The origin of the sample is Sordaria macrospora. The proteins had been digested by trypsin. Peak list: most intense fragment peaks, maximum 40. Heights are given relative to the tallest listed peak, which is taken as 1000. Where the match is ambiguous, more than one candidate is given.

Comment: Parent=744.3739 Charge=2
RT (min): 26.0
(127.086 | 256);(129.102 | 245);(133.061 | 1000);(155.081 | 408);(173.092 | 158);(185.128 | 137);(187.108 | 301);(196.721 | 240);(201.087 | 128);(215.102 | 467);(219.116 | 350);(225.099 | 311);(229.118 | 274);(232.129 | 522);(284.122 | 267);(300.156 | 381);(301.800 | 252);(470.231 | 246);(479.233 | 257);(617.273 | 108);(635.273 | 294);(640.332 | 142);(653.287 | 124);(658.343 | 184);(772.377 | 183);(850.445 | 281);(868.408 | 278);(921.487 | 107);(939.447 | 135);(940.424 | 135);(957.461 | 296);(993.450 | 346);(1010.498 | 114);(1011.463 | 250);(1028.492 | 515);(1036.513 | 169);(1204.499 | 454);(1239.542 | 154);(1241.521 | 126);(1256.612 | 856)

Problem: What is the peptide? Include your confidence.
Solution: EATKEVNNAALDVN, very high

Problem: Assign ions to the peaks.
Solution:
m/z 133.061: y1
m/z 173.092: a2
m/z 185.128: AL internal
m/z 201.087: b2
m/z 215.102: y2-NH3
m/z 229.118: EV internal
m/z 232.129: y2
m/z 284.122: b3-H2O
m/z 300.156: ALD internal
m/z 470.231: b9-H2O++
m/z 479.233: b9++
m/z 640.332: b6-H2O
m/z 658.343: b6
m/z 772.377: b7
m/z 868.408: b8-H2O
m/z 939.447: b9-H2O
m/z 957.461: b9
m/z 1010.498: b10-H2O
m/z 1011.463: b10-NH3
m/z 1028.492: b10
m/z 1256.612: b12

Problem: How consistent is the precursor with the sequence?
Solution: We calculate m/z 744.3705, so the error is +4.6 ppm.

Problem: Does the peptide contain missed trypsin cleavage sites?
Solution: 1, namely after K4.

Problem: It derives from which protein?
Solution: Actin-related protein 2/3 complex subunit 3 (SMACR_05714, A0A8S8ZR74), residues 107 to 120.